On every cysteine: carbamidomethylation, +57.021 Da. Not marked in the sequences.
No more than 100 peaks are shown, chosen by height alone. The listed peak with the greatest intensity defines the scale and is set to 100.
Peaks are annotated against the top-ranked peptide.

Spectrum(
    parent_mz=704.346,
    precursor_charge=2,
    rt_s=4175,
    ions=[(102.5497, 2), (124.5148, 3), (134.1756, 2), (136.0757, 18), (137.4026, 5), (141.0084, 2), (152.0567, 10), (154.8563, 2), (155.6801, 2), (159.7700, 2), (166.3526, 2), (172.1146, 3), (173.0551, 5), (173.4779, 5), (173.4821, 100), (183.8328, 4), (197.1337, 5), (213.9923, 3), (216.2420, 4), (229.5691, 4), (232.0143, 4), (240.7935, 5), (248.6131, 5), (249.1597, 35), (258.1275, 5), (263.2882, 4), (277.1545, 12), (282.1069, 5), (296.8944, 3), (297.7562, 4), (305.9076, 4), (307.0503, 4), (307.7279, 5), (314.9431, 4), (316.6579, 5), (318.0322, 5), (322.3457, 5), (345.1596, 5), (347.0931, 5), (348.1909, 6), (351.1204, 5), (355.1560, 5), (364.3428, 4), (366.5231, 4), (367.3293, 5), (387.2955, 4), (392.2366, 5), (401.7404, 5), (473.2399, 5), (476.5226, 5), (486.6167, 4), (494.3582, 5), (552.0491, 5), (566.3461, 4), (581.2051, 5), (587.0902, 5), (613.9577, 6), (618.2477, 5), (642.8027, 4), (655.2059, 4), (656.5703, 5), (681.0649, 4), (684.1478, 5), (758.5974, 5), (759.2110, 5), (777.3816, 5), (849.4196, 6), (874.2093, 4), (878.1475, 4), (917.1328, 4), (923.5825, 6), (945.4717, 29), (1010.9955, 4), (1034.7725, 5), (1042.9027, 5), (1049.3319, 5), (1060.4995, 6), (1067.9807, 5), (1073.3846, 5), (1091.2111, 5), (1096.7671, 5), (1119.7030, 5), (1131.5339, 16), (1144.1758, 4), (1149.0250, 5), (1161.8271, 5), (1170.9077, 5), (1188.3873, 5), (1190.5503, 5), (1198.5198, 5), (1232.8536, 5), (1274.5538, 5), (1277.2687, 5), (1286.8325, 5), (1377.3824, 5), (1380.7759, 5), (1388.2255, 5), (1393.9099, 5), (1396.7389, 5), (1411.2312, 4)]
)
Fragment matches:
136.0757,imm(Y)
249.1597,a2
277.1545,b2
348.1909,b3
473.2399,y8++
777.3816,y6
945.4717,y8
1060.4995,y9
1131.5339,y10
Best hit: YLADPAMEEQLK (prob. 90%)
Molecular formula: C62H98N14O21S | Calculated mass: 1406.6752 Da | Intensity explained: 21% | Cleavages seen: 4 of 11 | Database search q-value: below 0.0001 | Protein: SET domain-containing protein (CHLRE_06g283200v5, A0A2K3DPS8) | Taxon: Chlamydomonas reinhardtii

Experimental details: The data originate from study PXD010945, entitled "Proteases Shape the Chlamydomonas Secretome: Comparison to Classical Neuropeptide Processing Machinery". The sample comes from Chlamydomonas reinhardtii. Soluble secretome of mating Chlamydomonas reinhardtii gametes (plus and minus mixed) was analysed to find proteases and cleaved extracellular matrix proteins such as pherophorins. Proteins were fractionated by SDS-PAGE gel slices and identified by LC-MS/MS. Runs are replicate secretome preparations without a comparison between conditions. The protease used was trypsin. Recorded with HCD fragmentation (instrument: Orbitrap Fusion).